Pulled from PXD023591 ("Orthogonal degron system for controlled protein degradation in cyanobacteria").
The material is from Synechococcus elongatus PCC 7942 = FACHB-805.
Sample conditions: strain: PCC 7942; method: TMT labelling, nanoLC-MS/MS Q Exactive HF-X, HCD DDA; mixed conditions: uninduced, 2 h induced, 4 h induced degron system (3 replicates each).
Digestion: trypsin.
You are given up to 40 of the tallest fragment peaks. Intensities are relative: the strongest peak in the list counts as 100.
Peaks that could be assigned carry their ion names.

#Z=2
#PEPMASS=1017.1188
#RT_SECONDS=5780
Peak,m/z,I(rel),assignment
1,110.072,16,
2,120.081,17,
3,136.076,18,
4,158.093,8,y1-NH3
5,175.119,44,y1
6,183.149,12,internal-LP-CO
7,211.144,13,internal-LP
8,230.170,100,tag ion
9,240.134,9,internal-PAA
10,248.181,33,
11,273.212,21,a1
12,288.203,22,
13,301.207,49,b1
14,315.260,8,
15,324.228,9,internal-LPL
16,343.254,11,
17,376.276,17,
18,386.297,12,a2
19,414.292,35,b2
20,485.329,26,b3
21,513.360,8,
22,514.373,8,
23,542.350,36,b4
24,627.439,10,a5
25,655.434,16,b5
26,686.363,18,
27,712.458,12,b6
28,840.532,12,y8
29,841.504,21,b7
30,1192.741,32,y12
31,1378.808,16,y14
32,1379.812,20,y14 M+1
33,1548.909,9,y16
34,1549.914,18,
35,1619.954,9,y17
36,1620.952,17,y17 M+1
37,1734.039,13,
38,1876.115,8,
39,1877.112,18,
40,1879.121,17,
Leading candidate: (tmt)-ALAGIGEPAALPLLLSAAR (99%)
Mods: a TMT 6/10/11-plex tag on the N-terminus | Chemical formula: C90[13C]4H162N23[15N]O25 | Calculated monoisotopic mass: 2032.2248 Da | Matched intensity: 69% | Backbone bonds with an ion: 9 of 18 | Order not fixed by the main ion series: P8-L11, P12-A18